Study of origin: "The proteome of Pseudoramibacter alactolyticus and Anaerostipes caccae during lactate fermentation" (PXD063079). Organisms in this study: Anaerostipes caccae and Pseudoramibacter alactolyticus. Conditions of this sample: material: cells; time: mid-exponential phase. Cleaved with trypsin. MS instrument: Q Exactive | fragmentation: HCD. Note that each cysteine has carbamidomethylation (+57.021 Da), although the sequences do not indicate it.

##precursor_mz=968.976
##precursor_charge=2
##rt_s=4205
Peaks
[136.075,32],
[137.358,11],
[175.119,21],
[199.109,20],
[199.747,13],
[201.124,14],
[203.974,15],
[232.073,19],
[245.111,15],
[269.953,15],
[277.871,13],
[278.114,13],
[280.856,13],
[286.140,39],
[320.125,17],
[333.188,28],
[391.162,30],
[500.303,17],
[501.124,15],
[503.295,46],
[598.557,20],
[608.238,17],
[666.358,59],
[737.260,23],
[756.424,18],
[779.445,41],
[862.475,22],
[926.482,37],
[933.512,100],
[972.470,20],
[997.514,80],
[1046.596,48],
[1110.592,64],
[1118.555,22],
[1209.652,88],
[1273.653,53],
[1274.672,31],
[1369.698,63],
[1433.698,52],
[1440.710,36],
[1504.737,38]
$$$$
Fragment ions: Imm-Y at 136.075, y1 at 175.119, int. LS at 201.124, b3 at 286.140, int. GDF at 320.125, y3 at 333.188, int. GDFA at 391.162, y5 at 503.295, y6 at 666.358, y7 at 779.445, y8-CH4SO at 862.475, y8 at 926.482, y9-CH4SO at 933.512, y9 at 997.514, y10-CH4SO at 1046.596, y10 at 1110.592, y11 at 1273.653, y12-CH4SO at 1369.698, y12 at 1433.698, y13 at 1504.737
Matches:
#1 IGDFACYIAM[Oxidation]LYGLSAR	almost certain
Mods: oxidation on M10
Calculated monoisotopic mass: 1935.9223 Da
Matched intensity: 66%
Cleavages seen: 12 of 16
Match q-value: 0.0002
Protein match: Uncharacterized protein (ANACAC_00962, B0MC19)
Order not fixed by the main ion series: I1-D3, G13-L14, S15-A16